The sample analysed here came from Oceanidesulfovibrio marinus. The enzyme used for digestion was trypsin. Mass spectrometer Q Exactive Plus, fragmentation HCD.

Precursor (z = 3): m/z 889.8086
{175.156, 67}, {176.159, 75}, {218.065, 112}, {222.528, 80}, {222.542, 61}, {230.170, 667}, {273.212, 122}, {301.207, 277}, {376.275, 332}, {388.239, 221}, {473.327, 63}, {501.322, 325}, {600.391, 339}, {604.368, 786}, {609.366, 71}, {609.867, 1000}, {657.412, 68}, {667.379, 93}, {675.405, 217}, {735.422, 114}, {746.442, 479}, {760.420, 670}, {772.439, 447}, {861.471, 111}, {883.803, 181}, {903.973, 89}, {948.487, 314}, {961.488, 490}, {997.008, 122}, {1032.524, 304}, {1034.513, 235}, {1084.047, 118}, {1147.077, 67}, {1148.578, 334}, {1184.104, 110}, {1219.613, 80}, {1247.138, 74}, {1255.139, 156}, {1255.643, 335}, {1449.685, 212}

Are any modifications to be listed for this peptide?
Yes, as follows: a TMT 6/10/11-plex tag on the N-terminus, a TMT 6/10/11-plex tag on K12 and a TMT 6/10/11-plex tag on K18.

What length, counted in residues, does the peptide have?
18 residues.

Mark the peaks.
230.170 is tag ion | 273.212 is a1 | 301.207 is b1 | 376.275 is y1 | 388.239 is b2 | 473.327 is a3 | 501.322 is b3 | 600.391 is b4 | 604.368 is y3 | 609.867 is y7^2 | 657.412 is b5 | 667.379 is y8^2 | 675.405 is y4 | 746.442 is y5 | 760.420 is y9^2 | 772.439 is b6 | 861.471 is y6 | 883.803 is prec-18^3 | 903.973 is b12^2 | 948.487 is y12^2 | 961.488 is b13^2 | 997.008 is b14^2 | 1032.524 is b15^2 | 1034.513 is y14^2 | 1084.047 is y15^2 | 1148.578 is b9 | 1184.104 is y17^2 | 1449.685 is b11

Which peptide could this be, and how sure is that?
(tmt)-ASLVGDFNDWDK(tmt)DAAPMK(tmt) - confident, 99%

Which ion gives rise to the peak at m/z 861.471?
mz=861.471; ion=y6; description=the last 6 residues (DAAPMK), charge 1+